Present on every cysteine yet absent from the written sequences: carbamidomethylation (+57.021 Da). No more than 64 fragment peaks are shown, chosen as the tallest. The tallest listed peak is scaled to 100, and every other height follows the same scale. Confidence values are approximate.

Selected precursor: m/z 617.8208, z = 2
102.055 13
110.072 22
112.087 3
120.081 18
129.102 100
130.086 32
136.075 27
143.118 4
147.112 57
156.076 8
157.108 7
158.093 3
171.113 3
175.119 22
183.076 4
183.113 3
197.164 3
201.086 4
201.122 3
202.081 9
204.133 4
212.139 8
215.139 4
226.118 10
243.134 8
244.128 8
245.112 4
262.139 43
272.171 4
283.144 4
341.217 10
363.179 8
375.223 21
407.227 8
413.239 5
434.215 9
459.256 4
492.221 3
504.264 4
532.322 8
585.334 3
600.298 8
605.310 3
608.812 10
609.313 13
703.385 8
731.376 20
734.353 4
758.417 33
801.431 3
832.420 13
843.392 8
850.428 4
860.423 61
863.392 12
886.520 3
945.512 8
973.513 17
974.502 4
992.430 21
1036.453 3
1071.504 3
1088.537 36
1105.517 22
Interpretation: RNYPSLELDK
How sure: strong
Elemental formula: C54H87N15O18
Monoisotopic mass: 1233.6354 Da
Source protein: Secretogranin-1 (CHGB, P05060)
Residues: 387-396
Species: Homo sapiens
Interpreted peaks: E immonium at 102.06; R-17 immonium at 112.09; y1-18 at 129.10; y1-17 at 130.09; Y immonium at 136.08; y1 at 147.11; internal SL-18 at 183.11; internal SL at 201.12; internal LE-28 at 215.14; internal LE at 243.13; y2-18 at 244.13; y2-17 at 245.11; y2 at 262.14; y3 at 375.22; b3 at 434.22; y4 at 504.26; b5-18 at 600.30; precursor-18^2 at 608.81; precursor-17^2 at 609.31; a6 at 703.39; b6 at 731.38; y7 at 801.43; b7-17 at 843.39; b7 at 860.42; a8 at 945.51; b8 at 973.51; b9-17 at 1071.50; b9 at 1088.54

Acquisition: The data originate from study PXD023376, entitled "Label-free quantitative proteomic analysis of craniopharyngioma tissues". The sample under study is from Homo sapiens. Enzymatic digestion was performed using trypsin. Recorded with HCD fragmentation (instrument: Q Exactive Plus).